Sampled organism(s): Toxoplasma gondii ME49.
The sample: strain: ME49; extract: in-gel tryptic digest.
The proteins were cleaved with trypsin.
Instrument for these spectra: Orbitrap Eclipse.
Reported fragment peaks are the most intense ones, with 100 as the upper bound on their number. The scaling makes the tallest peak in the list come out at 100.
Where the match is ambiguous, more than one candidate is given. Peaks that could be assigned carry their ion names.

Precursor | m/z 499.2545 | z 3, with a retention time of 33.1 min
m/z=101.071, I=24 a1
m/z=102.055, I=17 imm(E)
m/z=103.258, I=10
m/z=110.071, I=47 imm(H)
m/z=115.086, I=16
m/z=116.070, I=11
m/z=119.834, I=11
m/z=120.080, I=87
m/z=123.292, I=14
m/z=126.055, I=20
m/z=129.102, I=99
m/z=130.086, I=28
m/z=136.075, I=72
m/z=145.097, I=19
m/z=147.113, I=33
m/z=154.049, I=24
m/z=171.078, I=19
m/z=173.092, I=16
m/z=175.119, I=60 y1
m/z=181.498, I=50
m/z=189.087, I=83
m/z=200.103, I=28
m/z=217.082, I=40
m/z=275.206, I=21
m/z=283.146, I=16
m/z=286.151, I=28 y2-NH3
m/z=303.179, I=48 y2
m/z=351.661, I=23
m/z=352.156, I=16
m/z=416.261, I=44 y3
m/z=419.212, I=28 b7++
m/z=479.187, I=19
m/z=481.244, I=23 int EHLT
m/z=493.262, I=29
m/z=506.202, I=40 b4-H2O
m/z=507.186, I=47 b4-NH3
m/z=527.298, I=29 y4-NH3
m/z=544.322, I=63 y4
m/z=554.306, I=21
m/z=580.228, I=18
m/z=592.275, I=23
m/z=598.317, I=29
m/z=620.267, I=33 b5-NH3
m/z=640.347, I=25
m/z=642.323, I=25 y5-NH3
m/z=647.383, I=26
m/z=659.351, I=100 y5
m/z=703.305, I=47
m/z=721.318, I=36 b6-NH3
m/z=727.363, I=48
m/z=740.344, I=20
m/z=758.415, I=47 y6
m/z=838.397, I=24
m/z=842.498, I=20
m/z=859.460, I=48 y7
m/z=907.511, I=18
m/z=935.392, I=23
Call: QEEHLTVDQLQR 99%
Share of listed intensity explained: 41%
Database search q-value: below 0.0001
Source protein: Uncharacterized protein (TGME49_203780, S8GE26)
Organism: Toxoplasma gondii
Precursor neutral mass: 1494.742 Da